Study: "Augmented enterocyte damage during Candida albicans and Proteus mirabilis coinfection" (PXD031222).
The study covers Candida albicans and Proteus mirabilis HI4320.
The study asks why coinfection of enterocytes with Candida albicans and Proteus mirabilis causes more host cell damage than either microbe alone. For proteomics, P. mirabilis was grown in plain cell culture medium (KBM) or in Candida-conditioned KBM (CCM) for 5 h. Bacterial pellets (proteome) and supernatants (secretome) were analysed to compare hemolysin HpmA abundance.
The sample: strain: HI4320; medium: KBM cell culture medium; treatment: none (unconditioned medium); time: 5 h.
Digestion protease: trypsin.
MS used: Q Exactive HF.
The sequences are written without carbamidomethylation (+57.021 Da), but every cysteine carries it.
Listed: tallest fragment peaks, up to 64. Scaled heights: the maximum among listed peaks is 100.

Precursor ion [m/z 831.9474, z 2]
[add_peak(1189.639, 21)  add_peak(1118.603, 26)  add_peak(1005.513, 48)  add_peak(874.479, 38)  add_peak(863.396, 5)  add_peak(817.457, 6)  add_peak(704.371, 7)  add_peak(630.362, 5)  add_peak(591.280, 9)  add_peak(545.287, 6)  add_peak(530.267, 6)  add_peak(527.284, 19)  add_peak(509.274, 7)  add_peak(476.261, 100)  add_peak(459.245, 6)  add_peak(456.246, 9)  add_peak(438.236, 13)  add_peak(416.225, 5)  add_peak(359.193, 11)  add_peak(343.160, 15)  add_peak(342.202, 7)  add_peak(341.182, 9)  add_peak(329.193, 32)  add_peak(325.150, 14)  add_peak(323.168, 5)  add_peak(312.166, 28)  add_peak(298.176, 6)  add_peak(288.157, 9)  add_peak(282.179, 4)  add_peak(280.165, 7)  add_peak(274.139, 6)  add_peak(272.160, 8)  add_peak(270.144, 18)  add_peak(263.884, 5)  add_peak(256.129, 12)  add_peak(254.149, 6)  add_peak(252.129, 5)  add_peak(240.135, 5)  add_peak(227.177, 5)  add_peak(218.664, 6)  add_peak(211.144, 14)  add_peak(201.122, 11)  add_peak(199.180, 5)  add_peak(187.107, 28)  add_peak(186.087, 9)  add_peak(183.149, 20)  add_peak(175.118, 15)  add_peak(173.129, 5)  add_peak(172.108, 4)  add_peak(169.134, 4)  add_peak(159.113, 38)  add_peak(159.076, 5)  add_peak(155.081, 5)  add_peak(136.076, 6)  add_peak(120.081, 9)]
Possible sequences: {"SVSSLAIMGLIDFPGR": "secure, 99%"}
Explained intensity: 75%
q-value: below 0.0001
Neutral mass: 1661.880 Da
Order taken from the database: S1-V2, S4-L5, I11-D12, P14-G15
Labelled peaks: 120.081 [imm(F)], 155.081 [PG internal], 159.113 [a2], 173.129 [SL-CO internal], 175.118 [y1], 187.107 [b2], 199.180 [LI-CO internal], 201.122 [SL internal], 227.177 [LI internal], 254.149 [SLA-H2O internal], 256.129 [b3-H2O], 270.144 [SSL-H2O internal], 272.160 [SLA internal], 274.139 [b3], 288.157 [SSL internal], 312.166 [y3-NH3], 329.193 [y3], 342.202 [LID internal], 343.160 [b4-H2O], 359.193 [SSLA internal], 456.246 [b5-H2O], 476.261 [y4], 527.284 [b6-H2O], 545.287 [b6], 704.371 [y6], 817.457 [y7], 874.479 [y8], 1005.513 [y9], 1118.603 [y10], 1189.639 [y11]